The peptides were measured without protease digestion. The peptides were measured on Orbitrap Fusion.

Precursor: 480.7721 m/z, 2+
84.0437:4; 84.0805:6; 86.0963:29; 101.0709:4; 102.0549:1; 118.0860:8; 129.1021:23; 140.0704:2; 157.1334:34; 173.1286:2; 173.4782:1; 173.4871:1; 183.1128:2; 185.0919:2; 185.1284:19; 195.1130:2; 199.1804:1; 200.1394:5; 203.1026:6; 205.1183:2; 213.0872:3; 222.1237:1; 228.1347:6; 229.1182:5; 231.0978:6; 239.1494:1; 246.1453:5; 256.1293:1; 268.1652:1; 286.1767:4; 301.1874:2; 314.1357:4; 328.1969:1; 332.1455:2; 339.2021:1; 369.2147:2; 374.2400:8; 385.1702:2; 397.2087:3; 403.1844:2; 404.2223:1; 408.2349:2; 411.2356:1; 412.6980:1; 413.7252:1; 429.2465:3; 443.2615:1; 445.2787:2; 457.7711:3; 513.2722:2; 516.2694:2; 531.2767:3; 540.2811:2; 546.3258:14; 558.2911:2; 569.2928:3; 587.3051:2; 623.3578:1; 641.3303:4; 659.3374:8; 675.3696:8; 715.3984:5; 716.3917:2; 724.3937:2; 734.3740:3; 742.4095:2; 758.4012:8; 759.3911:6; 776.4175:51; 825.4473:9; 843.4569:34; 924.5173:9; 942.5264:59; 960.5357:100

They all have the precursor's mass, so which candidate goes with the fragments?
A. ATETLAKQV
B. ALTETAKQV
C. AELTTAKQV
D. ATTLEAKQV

Answer: B
b and y ions with a match: 9 for A, 13 for B, 9 for C and 8 for D.

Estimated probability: 99%
Annotated peaks: [(960.5357, "precursor"), (776.4175, "y7"), (843.4569, "b8"), (157.1334, "a2"), (86.0963, "immonium L/I"), (185.1284, "b2"), (546.3258, "y5"), (825.4473, "b8-H2O"), (758.4012, "y7-H2O"), (675.3696, "y6"), (374.2400, "y3"), (118.0860, "y1"), (228.1347, "y2-H2O"), (84.0805, "immonium K-NH3"), (203.1026, "int. TE-CO"), (231.0978, "int. TE"), (759.3911, "y7-NH3"), (715.3984, "b7"), (200.1394, "int. AK"), (246.1453, "y2"), (229.1182, "y2-NH3"), (84.0437, "immonium E-H2O"), (286.1767, "b3"), (314.1357, "int. TET-H2O"), (101.0709, "immonium Q"), (213.0872, "int. TE-H2O"), (569.2928, "b6-H2O"), (397.2087, "b4-H2O"), (429.2465, "int. TAKQ"), (587.3051, "b6"), (403.1844, "int. TETA"), (301.1874, "int. TAK"), (445.2787, "y4"), (332.1455, "int. TET"), (516.2694, "b5"), (268.1652, "b3-H2O"), (102.0549, "immonium E"), (413.7252, "b8-NH3²⁺"), (328.1969, "int. AKQ")]